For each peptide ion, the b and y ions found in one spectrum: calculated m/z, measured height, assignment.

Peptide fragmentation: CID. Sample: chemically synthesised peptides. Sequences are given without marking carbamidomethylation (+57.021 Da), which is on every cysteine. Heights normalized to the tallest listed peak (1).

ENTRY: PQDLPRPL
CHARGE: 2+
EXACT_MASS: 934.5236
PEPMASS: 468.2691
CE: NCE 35
ProductMz intensity     label
  226.119     0.350        b2
  229.155     0.080        y2
  241.658     0.020    y4(2+)
  341.146     0.280        b3
  354.195     0.030    b6(2+)
  385.256     0.060        y3
  402.722     0.050    b7(2+)
  419.743     0.080    y7(2+)
  454.230     0.280        b4
  482.309     0.670        y4
  551.282     0.010        b5
  595.393     0.280        y5
  707.383     0.080        b6
  710.420     1.000        y6
  838.478     0.130        y7

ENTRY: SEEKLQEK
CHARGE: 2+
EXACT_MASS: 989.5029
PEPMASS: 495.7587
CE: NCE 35
ProductMz intensity     label
  147.113     0.070        y1
  217.082     0.509        b2
  259.153     0.053    y4(2+)
  276.155     0.193        y2
  294.155     0.018    b5(2+)
  323.200     0.053    y5(2+)
  346.124     0.140        b3
  358.185     0.053    b6(2+)
  387.721     1.000    y6(2+)
  404.214     0.772        y3
  422.706     0.053    b7(2+)
  452.243     0.088    y7(2+)
  474.219     0.228        b4
  517.298     0.684        y4
  587.304     0.316        b5
  645.393     0.579        y5
  715.362     0.140        b6
  774.436     0.947        y6
  844.405     0.228        b7

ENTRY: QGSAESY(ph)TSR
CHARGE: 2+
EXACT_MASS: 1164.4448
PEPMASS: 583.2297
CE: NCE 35
ProductMz intensity     label
  175.119     0.030        y1
  186.087     0.020        b2
  262.151     0.080        y2
  273.119     0.020        b3
  344.156     0.020        b4
  363.199     0.230        y3
  411.655     0.020    y6(2+)
  447.174     0.100    y7(2+)
  473.199     0.040        b5
  490.690     0.080    y8(2+)
  519.200     0.030    y9(2+)
  560.231     0.030        b6
  606.228     0.280        y4
  693.260     1.000        y5
  822.303     0.200        y6
  893.340     0.060        y7
  980.372     0.040        y8
 1037.394     0.020        y9